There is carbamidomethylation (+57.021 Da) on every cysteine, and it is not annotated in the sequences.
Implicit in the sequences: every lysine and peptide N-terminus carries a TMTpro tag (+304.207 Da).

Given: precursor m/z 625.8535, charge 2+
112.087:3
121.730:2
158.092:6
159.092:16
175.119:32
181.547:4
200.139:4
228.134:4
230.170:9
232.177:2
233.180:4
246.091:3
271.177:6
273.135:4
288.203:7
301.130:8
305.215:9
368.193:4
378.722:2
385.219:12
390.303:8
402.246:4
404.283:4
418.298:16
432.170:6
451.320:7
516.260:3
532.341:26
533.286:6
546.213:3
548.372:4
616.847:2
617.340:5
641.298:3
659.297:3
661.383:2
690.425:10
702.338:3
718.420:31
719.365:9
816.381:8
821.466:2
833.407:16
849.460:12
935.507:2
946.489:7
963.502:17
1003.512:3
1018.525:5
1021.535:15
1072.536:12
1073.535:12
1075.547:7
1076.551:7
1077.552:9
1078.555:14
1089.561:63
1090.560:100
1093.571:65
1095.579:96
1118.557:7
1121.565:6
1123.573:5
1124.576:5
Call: LNWMNLR
Reliability: confident
Modifications: only the fixed ones
Molecular formula: C50[13C]7H92N14[15N]2O13S
Calculated mass: 1249.6926 Da
Precursor error: -0.1 ppm
Intensity explained: 35%
Cleavages seen: 6 of 6
Neutral mass: 1249.692 Da
Peak labels: 112.087 immonium R-NH3, 158.092 y1-NH3+, 159.092 immonium W, 175.119 y1+, 271.177 y2-NH3+, 288.203 y2+, 305.215 whole tag, 385.219 y3-NH3+, 390.303 a1+, 402.246 y3+, 418.298 b1+, 432.170 int(NWM), 516.260 y4-NH3+, 532.341 b2+, 533.286 y4+, 546.213 int(NWMN), 616.847 prec-H2O++, 617.340 prec-NH3++, 690.425 a3+, 702.338 y5-NH3+, 718.420 b3+, 719.365 y5+, 816.381 y6-NH3+, 821.466 a4+, 833.407 y6+, 849.460 b4+, 935.507 a5+, 963.502 b5+

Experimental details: Source organism: Mus musculus. Sample conditions: material: cerebellum; tmt mix: wild type and Fmr1 knockout. The digestion used trypsin. Mass spectrometer: Orbitrap Eclipse. Fragmentation method: HCD.